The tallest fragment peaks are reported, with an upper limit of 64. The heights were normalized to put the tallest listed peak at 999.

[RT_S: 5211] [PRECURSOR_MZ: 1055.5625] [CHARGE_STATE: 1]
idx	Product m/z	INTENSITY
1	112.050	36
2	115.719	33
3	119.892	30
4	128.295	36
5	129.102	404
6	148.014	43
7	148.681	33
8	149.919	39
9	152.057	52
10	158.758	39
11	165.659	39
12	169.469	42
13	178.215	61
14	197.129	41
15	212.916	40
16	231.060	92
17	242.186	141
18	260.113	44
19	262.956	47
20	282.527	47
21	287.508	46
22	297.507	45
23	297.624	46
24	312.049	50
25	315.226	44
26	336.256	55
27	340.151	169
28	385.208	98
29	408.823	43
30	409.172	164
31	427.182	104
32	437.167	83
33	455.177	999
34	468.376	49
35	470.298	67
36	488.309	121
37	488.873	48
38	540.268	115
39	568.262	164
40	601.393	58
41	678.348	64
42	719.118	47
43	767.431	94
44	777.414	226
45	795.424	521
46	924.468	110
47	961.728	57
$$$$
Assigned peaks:
  197.129 a2
  231.060 int. DD
  242.186 int. LK
  340.151 b3
  427.182 a4
  437.167 b4-H2O
  455.177 b4
  470.298 y4-H2O
  488.309 y4
  540.268 a5
  568.262 b5
  601.393 y5
  678.348 b6-H2O
  767.431 a7
  777.414 b7-H2O
  795.424 b7
  924.468 b8
Assignment: [Gln->pyro-Glu]-QLDDLKVEL
Estimated probability: 99%
Alternatives: none
Calculated monoisotopic mass: 1054.5546 Da
Mass error: +0.6 ppm
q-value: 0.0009
Neutral mass: 1054.555 Da

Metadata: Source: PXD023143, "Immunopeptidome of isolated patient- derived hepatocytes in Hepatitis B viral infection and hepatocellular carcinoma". Biological source: Homo sapiens. Sample conditions: extract: HLA-I bound peptides (immunoprecipitation). Take into account that no protease digestion was applied to these peptides. MS2 spectra: HCD, acquired on Orbitrap Fusion Lumos.